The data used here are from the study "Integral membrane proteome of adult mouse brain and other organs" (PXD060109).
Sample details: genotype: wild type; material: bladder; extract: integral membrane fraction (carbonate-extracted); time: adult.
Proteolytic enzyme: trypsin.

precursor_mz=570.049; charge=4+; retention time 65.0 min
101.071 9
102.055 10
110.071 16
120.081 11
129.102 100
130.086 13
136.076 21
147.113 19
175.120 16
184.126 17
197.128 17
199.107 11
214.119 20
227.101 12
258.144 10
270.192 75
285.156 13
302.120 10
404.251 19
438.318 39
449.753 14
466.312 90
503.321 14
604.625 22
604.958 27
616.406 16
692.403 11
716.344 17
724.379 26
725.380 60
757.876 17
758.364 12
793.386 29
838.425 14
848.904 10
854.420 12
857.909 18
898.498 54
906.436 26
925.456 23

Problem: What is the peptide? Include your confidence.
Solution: RLPVPEAGSHEEETELVKEK
Confidence in the match: 99%

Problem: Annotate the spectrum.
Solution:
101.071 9 ?
102.055 10 Imm-E
110.071 16 Imm-H
120.081 11 ?
129.102 100 y1-H2O
130.086 13 y1-NH3
136.076 21 ?
147.113 19 y1
175.120 16 b3-H2O++
184.126 17 b3++
197.128 17 internal-PV
199.107 11 internal-PE-CO
214.119 20 ?
227.101 12 internal-PE
258.144 10 y2-H2O
270.192 75 b2
285.156 13 ?
302.120 10 ?
404.251 19 y3
438.318 39 a4
449.753 14 ?
466.312 90 b4
503.321 14 y4
604.625 22 y16+++
604.958 27 y16+++ isotope
616.406 16 y5
692.403 11 b6
716.344 17 b13++
724.379 26 ?
725.380 60 ?
757.876 17 y13++
758.364 12 b14-NH3++
793.386 29 y14++
838.425 14 ?
848.904 10 y15-H2O++
854.420 12 ?
857.909 18 y15++
898.498 54 ?
906.436 26 y16++
925.456 23 ?

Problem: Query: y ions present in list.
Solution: y1, y3, y4, y5, y13, y14, y15 and y16.

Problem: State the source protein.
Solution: Torsin-1A-interacting protein 2 (Tor1aip2, Q8BYU6), residues 212 to 231.

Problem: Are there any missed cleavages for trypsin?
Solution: 2 missed, following R1 and K18.

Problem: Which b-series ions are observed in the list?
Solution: b2, b3, b4, b6 and b13.